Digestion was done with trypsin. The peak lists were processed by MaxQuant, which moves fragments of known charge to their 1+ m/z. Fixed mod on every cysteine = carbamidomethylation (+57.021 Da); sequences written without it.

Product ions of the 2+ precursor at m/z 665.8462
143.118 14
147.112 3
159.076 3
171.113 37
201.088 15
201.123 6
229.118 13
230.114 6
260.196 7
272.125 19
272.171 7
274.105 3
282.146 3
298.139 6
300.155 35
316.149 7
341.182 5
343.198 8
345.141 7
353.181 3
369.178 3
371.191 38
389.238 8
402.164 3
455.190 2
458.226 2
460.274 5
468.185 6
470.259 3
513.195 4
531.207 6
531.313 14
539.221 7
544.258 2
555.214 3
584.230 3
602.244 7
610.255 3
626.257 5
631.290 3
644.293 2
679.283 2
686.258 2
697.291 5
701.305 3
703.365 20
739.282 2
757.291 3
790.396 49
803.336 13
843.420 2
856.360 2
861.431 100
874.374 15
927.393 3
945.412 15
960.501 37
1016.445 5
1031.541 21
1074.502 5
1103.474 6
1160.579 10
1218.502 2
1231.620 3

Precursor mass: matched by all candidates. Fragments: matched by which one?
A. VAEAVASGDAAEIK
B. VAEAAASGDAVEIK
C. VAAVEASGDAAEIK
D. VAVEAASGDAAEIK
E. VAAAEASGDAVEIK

(A)
b and y ion matches: 16 for A, 10 for B, 12 for C, 12 for D and 6 for E.

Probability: 99%
Peaks accounted for:
ion	m/z
a2	143.118
y1	147.112
internal-AS	159.076
b2	171.113
internal-AE	201.088
y2	260.196
internal-AEA	272.125
b3-H2O	282.146
b3	300.155
a4	343.198
b4-H2O	353.181
b4	371.191
y3	389.238
y4	460.274
b5	470.259
y5	531.313
y7	703.365
y8	790.396
y9-H2O	843.420
y9	861.431
y10	960.501
y11	1031.541
y12	1160.579
y13	1231.620